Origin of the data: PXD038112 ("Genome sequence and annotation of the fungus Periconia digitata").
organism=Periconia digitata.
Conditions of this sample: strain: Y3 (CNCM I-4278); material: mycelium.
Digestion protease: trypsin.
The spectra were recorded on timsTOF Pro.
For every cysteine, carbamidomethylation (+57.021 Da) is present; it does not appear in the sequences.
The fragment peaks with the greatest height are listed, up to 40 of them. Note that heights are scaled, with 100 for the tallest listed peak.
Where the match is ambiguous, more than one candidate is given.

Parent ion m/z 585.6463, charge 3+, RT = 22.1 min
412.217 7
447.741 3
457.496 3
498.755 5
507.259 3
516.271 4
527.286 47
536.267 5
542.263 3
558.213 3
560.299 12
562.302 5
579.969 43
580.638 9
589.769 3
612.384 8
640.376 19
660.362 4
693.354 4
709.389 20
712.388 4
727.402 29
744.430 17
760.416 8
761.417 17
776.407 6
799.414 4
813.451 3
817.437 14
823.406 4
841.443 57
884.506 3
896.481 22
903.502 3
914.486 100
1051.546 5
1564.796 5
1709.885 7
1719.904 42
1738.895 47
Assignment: REALGLSNPGTVENIGK (prob. 0.99)
Modified residues: none; Molecular formula: C74H127N23O26; Intensity explained: 64%; Bond coverage: 8 of 16; Protein: Mitochondrial import receptor subunit TOM40 (PDIGIT_LOCUS5689, A0A9W4XPI5); Location: 44-60; Organism: Periconia digitata; Order taken from the database: R1-G5, T11-V12, E13-I15, G16-K17
Ions assigned: y5 = 560.30; y7 = 760.42; y8 = 817.44; y9 = 914.49; b5 = 527.29; b6 = 640.38; b7 = 727.40; b8 = 841.44; b15++ = 776.41; y8-H2O = 799.41; y9-H2O = 896.48; b7-H2O = 709.39; b8-H2O++ = 412.22; a8 = 813.45; p-NH3+++ = 579.97